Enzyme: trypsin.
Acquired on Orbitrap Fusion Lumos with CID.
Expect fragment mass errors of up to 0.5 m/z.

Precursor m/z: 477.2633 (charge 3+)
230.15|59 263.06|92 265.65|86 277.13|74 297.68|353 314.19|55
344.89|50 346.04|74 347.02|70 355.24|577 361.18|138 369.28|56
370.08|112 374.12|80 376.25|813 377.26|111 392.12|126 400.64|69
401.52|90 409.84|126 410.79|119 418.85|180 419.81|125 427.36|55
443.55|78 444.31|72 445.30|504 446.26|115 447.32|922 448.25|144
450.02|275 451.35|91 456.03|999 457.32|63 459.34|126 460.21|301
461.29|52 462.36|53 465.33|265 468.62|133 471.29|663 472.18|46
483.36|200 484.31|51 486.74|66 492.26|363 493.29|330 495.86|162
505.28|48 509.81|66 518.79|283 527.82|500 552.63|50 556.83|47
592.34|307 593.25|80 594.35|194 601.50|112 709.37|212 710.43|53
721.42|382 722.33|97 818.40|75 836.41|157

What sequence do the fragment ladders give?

The precursor sits at m/z 477.2633 with charge 3+, so the neutral mass is 1428.768 Da.

y series, C-terminal end first, starting from the mass of water plus a proton (19.018):
y1 376.25: +357.23 = K(+229.16)
y2 447.32: +71.07 = A
y3 594.35: +147.03 = tentatively F, or M(+15.99)
y4 709.37: +115.02 = D
MH+ - last y ion: 720.41 = a gap of unknown composition

From the N-terminus, the b series, with one proton (1.007) as its origin:
b2 445.30: +444.29 = perhaps K(+229.16) + S (order unknown)
b3 592.34: +147.04 = F
b4 721.42: +129.08 = E
b5 836.41: +114.99 = D
Last b ion to whole peptide (MH+, less water): 575.35 = a gap of unknown composition

Partial sequence: [444.29 Da]FED[147.03 Da]AK(tmt).

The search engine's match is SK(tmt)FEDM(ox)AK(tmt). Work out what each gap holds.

Gap 444.29 -> SK(tmt) (444.290)
Gap 147.03 -> M(ox) (147.035)
Total: 1428.769 Da calculated, 1428.768 Da from the precursor.

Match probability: 99%
Assigned peaks:
447.32 → y2
376.25 → y1
471.29 → parent-H2O 3+
355.24 → y4 2+
445.30 → b2
527.82 → b7 2+
721.42 → b4
492.26 → b6 2+
297.68 → y3 2+
592.34 → b3
518.79 → b7-H2O 2+
709.37 → y4
483.36 → b6-H2O 2+
594.35 → y3
418.85 → b5 2+
836.41 → b5
448.25 → y2 iso1
361.18 → b4 2+
409.84 → b5-H2O 2+
446.26 → b2 iso1
377.26 → y1 iso1
722.33 → b4 iso1
593.25 → b3 iso1
818.40 → b5-H2O
427.36 → b2-H2O
710.43 → y4 iso1